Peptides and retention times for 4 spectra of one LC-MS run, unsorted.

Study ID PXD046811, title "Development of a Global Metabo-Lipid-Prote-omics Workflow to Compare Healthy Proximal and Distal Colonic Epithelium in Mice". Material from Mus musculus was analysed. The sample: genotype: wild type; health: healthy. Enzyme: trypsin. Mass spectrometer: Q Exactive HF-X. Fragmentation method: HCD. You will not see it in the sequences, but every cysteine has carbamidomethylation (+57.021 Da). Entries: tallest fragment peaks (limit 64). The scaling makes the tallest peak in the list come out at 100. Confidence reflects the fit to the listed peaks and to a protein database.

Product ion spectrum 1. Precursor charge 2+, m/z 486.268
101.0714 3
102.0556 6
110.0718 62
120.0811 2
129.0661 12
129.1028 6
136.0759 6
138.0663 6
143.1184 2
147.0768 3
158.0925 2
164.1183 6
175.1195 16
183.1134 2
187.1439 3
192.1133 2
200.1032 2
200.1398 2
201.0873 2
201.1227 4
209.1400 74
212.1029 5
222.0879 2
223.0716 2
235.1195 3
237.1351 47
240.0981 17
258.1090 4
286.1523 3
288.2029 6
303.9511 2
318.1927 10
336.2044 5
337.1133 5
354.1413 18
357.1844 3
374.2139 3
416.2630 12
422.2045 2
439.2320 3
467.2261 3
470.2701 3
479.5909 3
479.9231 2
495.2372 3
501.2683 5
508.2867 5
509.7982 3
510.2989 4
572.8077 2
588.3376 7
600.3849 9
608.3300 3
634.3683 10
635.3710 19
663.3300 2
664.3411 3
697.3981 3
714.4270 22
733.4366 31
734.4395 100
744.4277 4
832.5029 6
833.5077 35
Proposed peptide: EQNLAQLR 99%
Ions assigned:
175.12 y1
288.20 y2
416.26 y3
600.38 y5
714.43 y6
258.11 b2
158.09 y1-NH3
470.27 y4-NH3
697.40 y6-NH3
240.10 b2-H2O
354.14 b3-H2O
467.23 b4-H2O
102.06 a1
101.07 immonium Q
Probably mixed in: HVVFIAQR (2+, m/z 485.29): b2 237.14, b3 336.20, y3 374.21, y5 634.37, y6 733.44, y7 832.50
RT (min): 45.6

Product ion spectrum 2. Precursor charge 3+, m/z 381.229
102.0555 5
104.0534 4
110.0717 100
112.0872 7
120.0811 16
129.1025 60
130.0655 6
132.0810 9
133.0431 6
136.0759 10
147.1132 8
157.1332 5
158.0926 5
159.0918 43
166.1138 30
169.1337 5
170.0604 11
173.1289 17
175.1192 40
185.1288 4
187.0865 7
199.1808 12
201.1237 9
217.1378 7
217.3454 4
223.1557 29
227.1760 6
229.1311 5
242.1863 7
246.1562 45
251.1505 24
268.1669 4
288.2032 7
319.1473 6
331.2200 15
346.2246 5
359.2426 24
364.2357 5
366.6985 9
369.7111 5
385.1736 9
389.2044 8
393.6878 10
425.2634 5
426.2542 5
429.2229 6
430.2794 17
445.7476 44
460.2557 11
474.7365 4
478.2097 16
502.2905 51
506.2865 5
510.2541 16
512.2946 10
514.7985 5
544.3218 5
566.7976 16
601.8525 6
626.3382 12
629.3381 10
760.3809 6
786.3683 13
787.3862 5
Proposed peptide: LKLNENAIAR 99%
Ions assigned:
175.12 y1
246.16 y2
359.24 y3
430.28 y4
544.32 y5
514.80 y9(2+)
242.19 b2
158.09 y1-NH3
229.13 y2-NH3
506.29 y9-NH3(2+)
169.13 b3-H2O(2+)
102.06 immonium E
112.09 immonium R-NH3
Probably mixed in: KTFTAWCNSHLR (4+, m/z 380.94): y2 288.20, y3 425.26, y4 512.29, y5 626.34, y6 786.37
RT (min): 48.8

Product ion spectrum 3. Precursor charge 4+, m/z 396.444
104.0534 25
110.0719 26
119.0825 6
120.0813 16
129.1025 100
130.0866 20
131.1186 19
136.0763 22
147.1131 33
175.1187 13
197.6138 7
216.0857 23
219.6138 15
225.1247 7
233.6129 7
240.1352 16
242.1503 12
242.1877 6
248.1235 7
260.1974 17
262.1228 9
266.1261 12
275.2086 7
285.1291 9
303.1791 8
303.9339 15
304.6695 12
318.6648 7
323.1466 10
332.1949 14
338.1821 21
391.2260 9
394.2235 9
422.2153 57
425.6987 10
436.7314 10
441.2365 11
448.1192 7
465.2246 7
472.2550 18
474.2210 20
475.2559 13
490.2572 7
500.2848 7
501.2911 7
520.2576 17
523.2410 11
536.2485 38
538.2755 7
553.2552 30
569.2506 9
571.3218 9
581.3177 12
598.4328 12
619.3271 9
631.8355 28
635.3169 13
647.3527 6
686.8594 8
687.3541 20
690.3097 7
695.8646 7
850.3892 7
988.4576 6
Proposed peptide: GRDHGIPPYHDYR 99%
Ions assigned:
175.12 y1
338.18 y2
850.39 y6
425.70 y6(2+)
474.22 y7(2+)
233.61 b4(2+)
523.24 b5
262.12 b5(2+)
318.66 b6(2+)
465.22 y7-H2O(2+)
110.07 immonium H
136.08 immonium Y
RT (min): 35.1

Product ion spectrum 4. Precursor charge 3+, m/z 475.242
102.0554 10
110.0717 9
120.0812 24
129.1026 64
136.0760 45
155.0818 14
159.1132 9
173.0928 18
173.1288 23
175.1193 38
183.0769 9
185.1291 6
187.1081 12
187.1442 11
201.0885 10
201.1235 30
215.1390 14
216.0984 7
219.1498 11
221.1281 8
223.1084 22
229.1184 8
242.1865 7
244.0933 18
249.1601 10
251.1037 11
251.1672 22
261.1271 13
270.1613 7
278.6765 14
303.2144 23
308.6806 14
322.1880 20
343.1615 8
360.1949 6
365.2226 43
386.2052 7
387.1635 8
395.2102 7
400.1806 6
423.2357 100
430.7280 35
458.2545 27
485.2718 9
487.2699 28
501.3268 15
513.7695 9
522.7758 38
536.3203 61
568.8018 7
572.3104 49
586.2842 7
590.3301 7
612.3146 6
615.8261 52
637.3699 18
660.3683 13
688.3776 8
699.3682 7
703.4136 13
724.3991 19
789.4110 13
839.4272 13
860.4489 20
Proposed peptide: EASYIAEELDKR 99%
Ions assigned:
175.12 y1
303.21 y2
660.37 y5
789.41 y6
395.21 y6(2+)
860.45 y7
430.73 y7(2+)
487.27 y8(2+)
568.80 y9(2+)
612.31 y10(2+)
201.09 b2
386.21 y6-H2O(2+)
183.08 b2-H2O
102.06 a1
173.09 a2
136.08 immonium Y
Probably mixed in: IKNEVDSTLTFR (3+, m/z 474.93): b2 242.19, y2 322.19, y3 423.24, b4 485.27, y4 536.32, y5 637.37, b6 699.37, y6 724.40, y7 839.43
RT (min): 61.0